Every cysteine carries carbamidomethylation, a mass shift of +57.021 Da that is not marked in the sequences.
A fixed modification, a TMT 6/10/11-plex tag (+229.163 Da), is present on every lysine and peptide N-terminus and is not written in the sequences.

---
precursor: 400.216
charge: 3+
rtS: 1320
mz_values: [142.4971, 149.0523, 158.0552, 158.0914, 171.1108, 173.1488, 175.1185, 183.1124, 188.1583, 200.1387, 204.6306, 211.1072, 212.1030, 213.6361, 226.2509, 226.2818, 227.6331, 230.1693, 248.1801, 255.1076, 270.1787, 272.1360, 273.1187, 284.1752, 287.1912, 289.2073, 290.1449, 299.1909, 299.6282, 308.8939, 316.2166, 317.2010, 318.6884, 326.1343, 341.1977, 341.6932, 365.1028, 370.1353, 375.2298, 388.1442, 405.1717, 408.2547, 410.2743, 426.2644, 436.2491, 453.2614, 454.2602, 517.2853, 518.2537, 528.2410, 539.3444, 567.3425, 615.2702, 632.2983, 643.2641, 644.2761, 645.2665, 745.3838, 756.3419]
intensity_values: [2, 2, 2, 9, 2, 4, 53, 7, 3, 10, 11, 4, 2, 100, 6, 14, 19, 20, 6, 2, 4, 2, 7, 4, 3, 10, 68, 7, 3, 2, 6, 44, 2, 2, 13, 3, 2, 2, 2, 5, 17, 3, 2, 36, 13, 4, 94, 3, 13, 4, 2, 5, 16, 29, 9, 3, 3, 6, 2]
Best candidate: SHLNLDDR
Probability: 99%
Mods: only the fixed ones
Elemental formula: C47[13C]4H84N15[15N]O17
Bonds covered: 7 of 7
Protein's organism: Homo sapiens
Neutral mass: 1197.626 Da
Order not fixed by the main ion series: none
Matched peaks:
mz,ion
175.12,y1 +R
290.14,y2 +D
405.17,y3 +D
518.25,y4 +L
632.30,y5 +N
745.38,y6 +L
317.20,b1 +S
454.26,b2 +H
227.63,b2(2+)
567.34,b3 +L
284.18,b3(2+)
341.20,b4(2+) +N
158.09,y1-NH3
272.14,y2-H2O
273.12,y2-NH3
388.14,y3-NH3
615.27,y5-NH3
436.25,b2-H2O
289.21,a1
426.26,a2
539.34,a3
230.17,cleaved tag

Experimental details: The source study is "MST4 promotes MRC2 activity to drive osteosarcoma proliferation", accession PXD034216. Sample from Homo sapiens. Proteins were digested with trypsin. Instrument: Orbitrap Fusion, HCD.